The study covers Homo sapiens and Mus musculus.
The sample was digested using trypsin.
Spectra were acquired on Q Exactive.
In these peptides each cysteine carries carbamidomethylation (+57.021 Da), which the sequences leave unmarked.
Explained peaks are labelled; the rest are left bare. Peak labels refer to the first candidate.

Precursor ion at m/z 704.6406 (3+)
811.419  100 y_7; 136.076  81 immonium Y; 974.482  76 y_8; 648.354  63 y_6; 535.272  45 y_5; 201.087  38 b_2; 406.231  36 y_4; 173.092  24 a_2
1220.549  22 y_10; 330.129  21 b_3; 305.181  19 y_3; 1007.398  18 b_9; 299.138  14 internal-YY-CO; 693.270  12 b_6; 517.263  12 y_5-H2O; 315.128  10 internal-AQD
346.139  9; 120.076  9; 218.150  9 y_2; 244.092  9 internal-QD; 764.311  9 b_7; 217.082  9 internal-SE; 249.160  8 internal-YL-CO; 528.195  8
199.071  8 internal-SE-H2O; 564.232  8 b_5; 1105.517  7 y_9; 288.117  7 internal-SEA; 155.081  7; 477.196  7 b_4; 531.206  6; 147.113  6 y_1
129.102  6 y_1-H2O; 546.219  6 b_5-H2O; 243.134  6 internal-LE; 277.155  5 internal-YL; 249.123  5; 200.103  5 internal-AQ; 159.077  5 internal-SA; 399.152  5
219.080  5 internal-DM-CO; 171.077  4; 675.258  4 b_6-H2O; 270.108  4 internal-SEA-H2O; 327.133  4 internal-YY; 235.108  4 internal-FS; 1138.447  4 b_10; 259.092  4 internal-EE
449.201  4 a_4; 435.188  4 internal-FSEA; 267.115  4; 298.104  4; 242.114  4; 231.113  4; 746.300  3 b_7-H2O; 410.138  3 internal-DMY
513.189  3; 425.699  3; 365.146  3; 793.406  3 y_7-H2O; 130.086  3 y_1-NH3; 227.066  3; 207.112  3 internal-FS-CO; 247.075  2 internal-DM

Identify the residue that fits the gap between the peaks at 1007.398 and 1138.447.
With a residue mass of 131.040, methionine (M) matches the gap of 131.049.

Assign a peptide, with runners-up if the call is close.
AEEFSEAQDMYYLETSAK
Probability: 0.99

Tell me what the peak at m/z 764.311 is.
m/z 764.311 is assigned as b_7, that is, the first 7 residues (AEEFSEA), charge 1+.